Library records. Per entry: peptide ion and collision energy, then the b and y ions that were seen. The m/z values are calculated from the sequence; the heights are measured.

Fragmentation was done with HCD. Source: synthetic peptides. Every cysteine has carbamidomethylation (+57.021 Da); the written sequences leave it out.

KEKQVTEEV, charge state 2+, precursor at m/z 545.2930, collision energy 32
- 118.086 [68] y1
- 247.129 [30] y2
- 258.145 [17] b2
- 386.240 [12] b3
- 422.232 [25] b7^2
- 486.753 [75] b8^2
- 514.298 [17] b4
- 613.367 [57] b5
- 714.414 [40] b6
- 832.441 [25] y7
- 843.457 [100] b7
- 961.484 [20] y8
- 972.500 [60] b8

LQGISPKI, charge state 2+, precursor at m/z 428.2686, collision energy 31
- 132.102 [6] y1
- 242.150 [37] b2
- 260.197 [22] y2
- 299.171 [14] b3
- 357.250 [99] y3
- 362.721 [16] b7^2
- 371.727 [3] y7^2
- 444.282 [46] y4
- 499.287 [1] b5
- 557.366 [3] y5
- 614.387 [100] y6
- 724.435 [7] b7
- 742.446 [22] y7

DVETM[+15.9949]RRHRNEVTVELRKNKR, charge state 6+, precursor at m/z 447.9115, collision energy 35
- 175.119 [48] y1
- 209.132 [3] y3^2
- 215.103 [9] b2
- 272.184 [100] y6^3
- 273.180 [3] y4^2
- 303.214 [10] y2
- 315.198 [2] y7^3
- 348.221 [1] y8^3
- 351.230 [12] y5^2
- 381.903 [1] y9^3
- 399.868 [1] b9^3
- 407.772 [85] y6^2
- 417.257 [5] y3
- 472.293 [74] y7^2
- 480.897 [22] b11^3
- 513.920 [8] b12^3
- 521.828 [19] y8^2
- 545.352 [3] y4
- 547.602 [15] b13^3
- 572.352 [17] y9^2
- 580.625 [3] b14^3
- 593.675 [2] y14^3
- 621.886 [2] y10^2
- 623.639 [6] b15^3

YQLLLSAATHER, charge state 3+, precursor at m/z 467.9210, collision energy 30
- 271.638 [12] y4^2
- 292.129 [66] b2
- 307.156 [8] y5^2
- 342.675 [11] y6^2
- 386.191 [48] y7^2
- 405.213 [27] b3
- 442.733 [73] y8^2
- 499.275 [42] y9^2
- 518.297 [2] b4
- 542.268 [34] y4
- 555.817 [47] y10^2
- 613.305 [36] y5
- 619.846 [5] y11^2
- 684.342 [36] y6
- 771.374 [100] y7
- 884.458 [60] y8
- 997.543 [12] y9

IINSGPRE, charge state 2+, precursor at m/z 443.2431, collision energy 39
- 227.175 [10] b2
- 401.214 [5] y3
- 458.236 [14] y4
- 545.268 [21] y5
- 659.311 [100] y6
- 772.395 [23] y7

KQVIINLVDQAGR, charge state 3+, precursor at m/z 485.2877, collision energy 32
- 175.119 [5] y1
- 232.140 [4] y2
- 303.178 [9] y3
- 348.724 [2] b6^2
- 356.229 [5] b3
- 431.236 [31] y4
- 469.313 [23] b4
- 546.263 [100] y5
- 582.397 [16] b5
- 645.331 [39] y6
- 696.440 [37] b6
- 758.416 [6] y7
- 809.524 [23] b7
- 872.458 [5] y8

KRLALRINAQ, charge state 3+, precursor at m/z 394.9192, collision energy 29
- 147.076 [24] y1
- 218.114 [5] y2
- 369.758 [12] b6^2
- 426.301 [7] b7^2
- 469.325 [10] b4
- 483.322 [100] b8^2
- 518.841 [89] b9^2
- 601.342 [1] y5

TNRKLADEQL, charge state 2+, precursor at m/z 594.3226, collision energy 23
- 260.160 [21] y2
- 372.199 [8] b3
- 389.203 [12] y3
- 400.225 [6] b7^2
- 464.746 [8] b8^2
- 500.294 [7] b4
- 504.230 [7] y4
- 528.775 [100] b9^2
- 575.267 [10] y5
- 613.378 [19] b5
- 684.415 [15] b6
- 688.351 [9] y6
- 799.442 [46] b7
- 928.485 [39] b8

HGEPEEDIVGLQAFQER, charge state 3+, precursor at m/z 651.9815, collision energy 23
- 175.119 [8] y1
- 290.148 [3] y4^2
- 304.162 [14] y2
- 324.130 [2] b3
- 325.666 [3] y5^2
- 340.138 [3] b6^2
- 389.696 [17] y6^2
- 397.651 [11] b7^2
- 432.220 [23] y3
- 446.238 [14] y7^2
- 454.193 [45] b8^2
- 474.749 [12] y8^2
- 503.727 [32] b9^2
- 524.283 [28] y9^2
- 532.238 [57] b10^2
- 550.226 [6] b5
- 579.289 [55] y4
- 588.780 [37] b11^2
- 650.326 [82] y5
- 652.810 [12] b12^2
- 679.268 [5] b6
- 688.328 [51] b13^2
- 778.384 [85] y6
- 794.295 [75] b7
- 891.468 [26] y7
- 907.379 [95] b8
- 948.490 [100] y8
- 1006.448 [49] b9
- 1047.558 [23] y9
- 1063.469 [78] b10
- 1176.553 [20] b11

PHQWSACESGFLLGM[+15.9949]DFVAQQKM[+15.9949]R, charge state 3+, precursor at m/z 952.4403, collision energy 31
- 175.119 [14] y1
- 235.119 [100] b2
- 322.154 [6] y2
- 363.178 [27] b3
- 389.205 [6] y6^2
- 450.249 [11] y3
- 549.257 [14] b4
- 569.787 [6] y9^2
- 570.730 [10] b10^2
- 578.308 [6] y4
- 644.264 [13] b11^2
- 671.816 [10] y11^2
- 706.366 [11] y5
- 707.326 [10] b6
- 728.358 [5] y12^2
- 757.348 [6] b13^2
- 777.404 [29] y6
- 876.472 [17] y7
- 916.890 [6] b16^2
- 930.461 [6] y16^2
- 1023.540 [16] y8
- 1110.516 [6] y19^2
- 1138.567 [11] y9
- 1140.453 [17] b10
- 1247.072 [6] y21^2
- 1287.521 [21] b11
- 1311.101 [5] y22^2
- 1342.624 [16] y11
- 1400.605 [17] b12
- 1455.708 [8] y12
- 1513.689 [10] b13